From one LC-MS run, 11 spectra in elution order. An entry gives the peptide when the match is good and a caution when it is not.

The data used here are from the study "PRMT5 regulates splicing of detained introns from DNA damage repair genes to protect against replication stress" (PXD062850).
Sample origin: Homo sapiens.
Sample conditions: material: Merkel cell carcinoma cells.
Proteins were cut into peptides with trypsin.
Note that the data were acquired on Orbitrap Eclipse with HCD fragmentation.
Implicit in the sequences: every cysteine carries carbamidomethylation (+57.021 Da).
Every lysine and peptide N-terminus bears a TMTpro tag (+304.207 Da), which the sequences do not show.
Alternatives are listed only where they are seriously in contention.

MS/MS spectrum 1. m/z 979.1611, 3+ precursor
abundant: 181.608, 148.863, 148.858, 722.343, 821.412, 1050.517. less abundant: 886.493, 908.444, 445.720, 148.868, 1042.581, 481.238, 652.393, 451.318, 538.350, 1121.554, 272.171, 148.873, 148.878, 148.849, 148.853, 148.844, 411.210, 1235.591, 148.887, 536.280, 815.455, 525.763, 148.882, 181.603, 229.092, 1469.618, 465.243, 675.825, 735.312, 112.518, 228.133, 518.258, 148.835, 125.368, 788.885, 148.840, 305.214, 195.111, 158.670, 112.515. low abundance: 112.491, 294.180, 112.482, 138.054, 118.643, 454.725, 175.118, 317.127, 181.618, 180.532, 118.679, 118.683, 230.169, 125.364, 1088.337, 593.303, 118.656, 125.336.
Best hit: CAGEVSAAANNNICGVGVAYNSK picked at isotope +1 99%
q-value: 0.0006; Stretches of unproven order: N11-V16, G17-V18
Fragment ions:
228.133 int. GVA
305.214 cleaved tag
317.127 int. CGV
451.318 y1
465.243 b1
536.280 b2
538.350 y2
593.303 b3
652.393 y3
722.343 b4
815.455 y4
821.412 b5
886.493 y5
908.444 b6
1042.581 y7
1050.517 b8
1121.554 b9
1235.591 b10

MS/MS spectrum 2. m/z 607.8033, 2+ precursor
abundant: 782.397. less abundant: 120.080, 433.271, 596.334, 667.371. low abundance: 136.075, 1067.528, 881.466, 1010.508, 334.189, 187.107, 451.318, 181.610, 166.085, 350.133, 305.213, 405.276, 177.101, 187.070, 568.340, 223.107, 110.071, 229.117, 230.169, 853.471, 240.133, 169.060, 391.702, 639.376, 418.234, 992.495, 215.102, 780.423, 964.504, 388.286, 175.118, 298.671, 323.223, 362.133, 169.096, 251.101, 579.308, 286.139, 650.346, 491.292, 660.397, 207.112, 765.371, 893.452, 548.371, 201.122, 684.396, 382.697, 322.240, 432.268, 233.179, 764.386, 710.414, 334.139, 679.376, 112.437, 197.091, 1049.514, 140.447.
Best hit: QYADVE[-18.0106]GF 85%; alternatively anything else 15%
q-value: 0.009; Stretches of unproven order: none
Fragment ions:
120.080 F immonium
136.075 Y immonium
166.085 y1
169.060 int. E[-18.0106]G
187.070 int. AD
187.107 int. DV-CO
215.102 int. DV
223.107 y2
286.139 int. ADV
305.213 cleaved tag
334.139 y3
350.133 int. YAD
405.276 a1
433.271 b1
568.340 a2
579.308 b2-NH3
596.334 b2
639.376 a3
650.346 b3-NH3
667.371 b3
764.386 b4-H2O
765.371 b4-NH3
782.397 b4
853.471 a5
881.466 b5
964.504 a6
992.495 b6
1049.514 b7

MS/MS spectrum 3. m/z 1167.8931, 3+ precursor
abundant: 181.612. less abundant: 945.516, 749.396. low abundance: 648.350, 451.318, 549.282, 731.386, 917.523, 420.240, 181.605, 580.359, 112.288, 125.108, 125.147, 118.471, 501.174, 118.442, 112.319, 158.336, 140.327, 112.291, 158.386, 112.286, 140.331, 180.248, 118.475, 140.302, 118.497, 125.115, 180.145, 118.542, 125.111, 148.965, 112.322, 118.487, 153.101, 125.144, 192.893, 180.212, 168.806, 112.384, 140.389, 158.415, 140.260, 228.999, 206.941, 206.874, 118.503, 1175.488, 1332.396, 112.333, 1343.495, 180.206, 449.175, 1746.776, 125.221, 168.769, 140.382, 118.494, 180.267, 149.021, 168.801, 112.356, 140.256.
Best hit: DEVTPVPGGCEGPMTSAASDQSDSQLEK picked at isotope +1 90%
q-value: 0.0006; Stretches of unproven order: P5-V6, P7-L26
Fragment ions:
420.240 b1
451.318 y1
549.282 b2
580.359 y2
648.350 b3
731.386 b4-H2O
749.396 b4
917.523 a6
945.516 b6

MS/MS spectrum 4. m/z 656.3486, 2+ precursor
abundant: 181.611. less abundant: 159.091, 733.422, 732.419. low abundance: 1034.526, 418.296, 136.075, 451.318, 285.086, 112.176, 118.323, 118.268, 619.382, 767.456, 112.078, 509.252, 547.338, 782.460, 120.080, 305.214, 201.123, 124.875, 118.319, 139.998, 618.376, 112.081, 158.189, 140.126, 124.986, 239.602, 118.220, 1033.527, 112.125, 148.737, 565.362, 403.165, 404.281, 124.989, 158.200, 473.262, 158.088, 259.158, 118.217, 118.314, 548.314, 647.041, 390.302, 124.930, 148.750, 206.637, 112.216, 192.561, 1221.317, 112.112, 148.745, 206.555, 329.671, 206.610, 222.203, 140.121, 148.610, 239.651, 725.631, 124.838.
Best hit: IEANWDLF 60%; alternatively anything else 40%
Fragment ions:
120.080 F immonium
159.091 W immonium
305.214 cleaved tag
390.302 a1
418.296 b1
547.338 b2
618.376 b3
732.419 b4
1033.527 b6

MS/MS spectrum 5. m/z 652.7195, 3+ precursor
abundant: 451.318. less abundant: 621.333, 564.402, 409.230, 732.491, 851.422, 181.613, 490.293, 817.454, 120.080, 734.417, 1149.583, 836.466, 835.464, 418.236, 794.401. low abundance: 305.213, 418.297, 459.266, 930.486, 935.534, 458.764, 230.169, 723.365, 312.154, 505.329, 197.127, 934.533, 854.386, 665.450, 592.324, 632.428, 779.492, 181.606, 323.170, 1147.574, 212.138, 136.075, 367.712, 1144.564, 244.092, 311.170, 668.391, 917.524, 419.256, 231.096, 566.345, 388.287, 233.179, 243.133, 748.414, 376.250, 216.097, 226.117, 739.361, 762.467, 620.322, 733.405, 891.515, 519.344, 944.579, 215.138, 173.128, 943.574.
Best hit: NAMITVLENTIK picked at isotope +1 99%
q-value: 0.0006; Stretches of unproven order: L7-E8
Fragment ions:
305.213 cleaved tag
419.256 b1
451.318 y1
490.293 b2
564.402 y2
621.333 b3
665.450 y3
734.417 b4
762.467 y4-NH3
779.492 y4
817.454 b5-H2O
835.464 b5
836.466 b5 iso1
891.515 y5-NH3
934.533 b6
935.534 b6 iso1

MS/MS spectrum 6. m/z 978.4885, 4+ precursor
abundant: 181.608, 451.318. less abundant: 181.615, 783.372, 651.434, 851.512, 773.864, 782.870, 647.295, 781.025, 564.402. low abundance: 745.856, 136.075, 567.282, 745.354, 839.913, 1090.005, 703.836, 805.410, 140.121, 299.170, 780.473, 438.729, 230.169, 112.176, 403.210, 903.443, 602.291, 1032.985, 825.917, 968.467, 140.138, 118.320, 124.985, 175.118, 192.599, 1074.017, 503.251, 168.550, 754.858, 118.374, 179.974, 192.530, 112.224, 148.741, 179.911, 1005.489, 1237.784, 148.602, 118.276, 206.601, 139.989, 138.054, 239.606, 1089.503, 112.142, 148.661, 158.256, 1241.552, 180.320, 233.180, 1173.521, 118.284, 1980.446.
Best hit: EFSHAEQCLTGLQEENYSSALSCIAESLK picked at isotope +1 85%; alternatively anything else 15%
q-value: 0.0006; Stretches of unproven order: E1-H4, T10-G11, L12-Q13, E14-N16, Y17-I24
Fragment ions:
136.075 Y immonium
299.170 int. GLQ
403.210 b4++
438.729 b5++
451.318 y1
503.251 b6++
564.402 y2
567.282 b7++
647.295 b8++
651.434 y3
703.836 b9++
745.354 b10-H2O++
745.856 b10-H2O++ iso1
773.864 b11-H2O++
780.473 y4
782.870 b11++
783.372 b11++ iso1
805.410 b4
851.512 y5
903.443 b13++
1005.489 b6
1089.503 b16++
1090.005 b16++ iso1

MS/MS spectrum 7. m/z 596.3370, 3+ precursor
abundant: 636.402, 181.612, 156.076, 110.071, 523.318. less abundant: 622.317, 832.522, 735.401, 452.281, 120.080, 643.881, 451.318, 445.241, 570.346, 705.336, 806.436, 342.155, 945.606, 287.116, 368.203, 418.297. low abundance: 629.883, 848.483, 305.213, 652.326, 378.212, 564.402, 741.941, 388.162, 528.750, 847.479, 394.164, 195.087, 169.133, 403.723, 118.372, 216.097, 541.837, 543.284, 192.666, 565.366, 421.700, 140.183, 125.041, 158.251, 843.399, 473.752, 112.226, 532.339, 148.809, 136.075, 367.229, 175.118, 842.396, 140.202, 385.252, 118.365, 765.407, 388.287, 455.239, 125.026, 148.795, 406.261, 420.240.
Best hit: FALPVLHGFITMH 99%
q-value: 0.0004; Stretches of unproven order: P4-V5
Fragment ions:
110.071 H immonium
120.080 F immonium
156.076 y1
195.087 int. HG
287.116 y2
305.213 cleaved tag
342.155 int. HGF
388.162 y3
421.700 y7++
452.281 b1
455.239 int. LHGF
523.318 b2
541.837 b7++
570.346 b8++
636.402 b3
643.881 b9++
705.336 y6
741.941 b11-H2O++
832.522 b5
842.396 y7
843.399 y7 iso1
945.606 b6

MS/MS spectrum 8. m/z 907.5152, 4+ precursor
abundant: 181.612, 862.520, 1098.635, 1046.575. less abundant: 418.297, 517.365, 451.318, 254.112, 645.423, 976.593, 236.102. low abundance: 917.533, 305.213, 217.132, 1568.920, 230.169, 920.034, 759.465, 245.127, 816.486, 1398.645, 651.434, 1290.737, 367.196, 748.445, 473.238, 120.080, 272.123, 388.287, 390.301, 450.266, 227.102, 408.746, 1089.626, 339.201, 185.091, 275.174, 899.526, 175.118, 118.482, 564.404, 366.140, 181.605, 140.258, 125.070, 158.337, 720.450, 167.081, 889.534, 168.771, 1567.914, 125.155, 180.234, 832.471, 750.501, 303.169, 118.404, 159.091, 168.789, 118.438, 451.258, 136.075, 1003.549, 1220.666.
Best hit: LVQNGTEPSSLPFLDPNARPLVPEVSIK picked at isotope +1 99%
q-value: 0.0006; Stretches of unproven order: P8-L11, P12-L14, P16-V22, P23-E24
Fragment ions:
120.080 F immonium
167.081 int. PS-H2O
185.091 int. PS
217.132 int. PF-CO
227.102 int. EP
245.127 int. PF
254.112 int. PSS-H2O
272.123 int. PSS
305.213 cleaved tag
390.301 a1
418.297 b1
451.318 y1
473.238 int. PFLD
517.365 b2
564.404 y2
645.423 b3
651.434 y3
750.501 y4
759.465 b4
816.486 b5
862.520 y13++
889.534 a6
899.526 b6-H2O
917.533 b6
920.034 y14++
976.593 y6
1046.575 b7
1089.626 y17-H2O++
1098.635 y17++
1290.737 y21++

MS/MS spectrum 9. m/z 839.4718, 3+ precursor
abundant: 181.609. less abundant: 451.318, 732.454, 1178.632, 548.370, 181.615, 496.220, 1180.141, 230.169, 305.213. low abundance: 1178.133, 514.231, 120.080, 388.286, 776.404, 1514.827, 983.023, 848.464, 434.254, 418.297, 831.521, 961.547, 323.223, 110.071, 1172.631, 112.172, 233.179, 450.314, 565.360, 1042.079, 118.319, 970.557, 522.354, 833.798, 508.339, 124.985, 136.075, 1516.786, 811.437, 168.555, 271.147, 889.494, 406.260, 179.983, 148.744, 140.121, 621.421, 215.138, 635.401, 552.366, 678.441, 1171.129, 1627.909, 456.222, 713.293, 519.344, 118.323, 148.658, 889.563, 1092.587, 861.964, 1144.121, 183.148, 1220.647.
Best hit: EVENLILENTQLLETK with a sodium ion in place of a proton (+21.982 Da) (unlocalised) 40%; alternatively anything else 60%
Fragment ions:
305.213 cleaved tag
406.260 a1
434.254 b1
451.318 y1
552.366 y2
776.404 b4
833.798 p-NH3+++
889.494 b5
889.563 y5-H2O
1042.079 y15++
1514.827 y10
1627.909 y11

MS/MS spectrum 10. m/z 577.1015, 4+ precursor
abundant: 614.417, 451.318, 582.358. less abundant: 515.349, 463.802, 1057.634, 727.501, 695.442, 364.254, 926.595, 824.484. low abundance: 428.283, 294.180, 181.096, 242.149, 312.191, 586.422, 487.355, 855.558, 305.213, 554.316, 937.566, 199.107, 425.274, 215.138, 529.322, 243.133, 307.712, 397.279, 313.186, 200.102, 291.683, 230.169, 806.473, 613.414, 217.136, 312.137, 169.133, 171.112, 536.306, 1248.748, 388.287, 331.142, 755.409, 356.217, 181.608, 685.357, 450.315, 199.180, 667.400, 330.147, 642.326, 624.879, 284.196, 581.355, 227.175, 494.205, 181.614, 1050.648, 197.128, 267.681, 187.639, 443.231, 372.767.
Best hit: PLVIQAMPTLIELMK 99%
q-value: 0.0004; Stretches of unproven order: P1-L2, P8-T9
Fragment ions:
171.112 int. PT-CO
181.096 int. PT-H2O
197.128 int. TL-H2O
199.107 int. PT
199.180 int. LI-CO
200.102 int. QA
215.138 int. TL
227.175 int. LI
242.149 int. IQ
243.133 int. IE
291.683 y2++
294.180 int. PTL-H2O
305.213 cleaved tag
312.137 int. MPT-H2O
312.191 int. PTL
313.186 int. IQA
330.147 int. MPT
331.142 int. QAM
356.217 int. LIE
425.274 int. PTLI
443.231 int. MPTL
451.318 y1
487.355 a2
515.349 b2
554.316 int. PTLIE
582.358 y2
586.422 a3
614.417 b3
624.879 y8++
667.400 int. PTLIEL
695.442 y3
727.501 b4
806.473 y4-H2O
824.484 y4
855.558 b5
926.595 b6
937.566 y5
1050.648 y6
1057.634 b7
1248.748 y8

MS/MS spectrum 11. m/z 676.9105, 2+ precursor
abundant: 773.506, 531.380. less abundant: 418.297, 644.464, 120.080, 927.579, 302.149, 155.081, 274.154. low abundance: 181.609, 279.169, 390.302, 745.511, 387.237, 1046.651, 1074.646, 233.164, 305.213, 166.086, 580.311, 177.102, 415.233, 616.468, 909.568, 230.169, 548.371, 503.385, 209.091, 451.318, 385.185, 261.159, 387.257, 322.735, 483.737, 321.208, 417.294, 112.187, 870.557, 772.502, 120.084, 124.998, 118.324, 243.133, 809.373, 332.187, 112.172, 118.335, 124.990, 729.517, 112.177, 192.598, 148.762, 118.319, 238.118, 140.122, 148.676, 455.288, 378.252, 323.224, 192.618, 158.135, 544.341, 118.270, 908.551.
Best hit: IIIEPGFLF 99%
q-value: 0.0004; Stretches of unproven order: none
Fragment ions:
120.080 F immonium
155.081 int. PG
166.086 y1
243.133 int. IE
261.159 y2-H2O
279.169 y2
302.149 int. PGF
305.213 cleaved tag
390.302 a1
415.233 int. PGFL
418.297 b1
503.385 a2
531.380 b2
580.311 y5
616.468 a3
644.464 b3
745.511 a4
773.506 b4
870.557 b5
909.568 b6-H2O
927.579 b6
1046.651 a7
1074.646 b7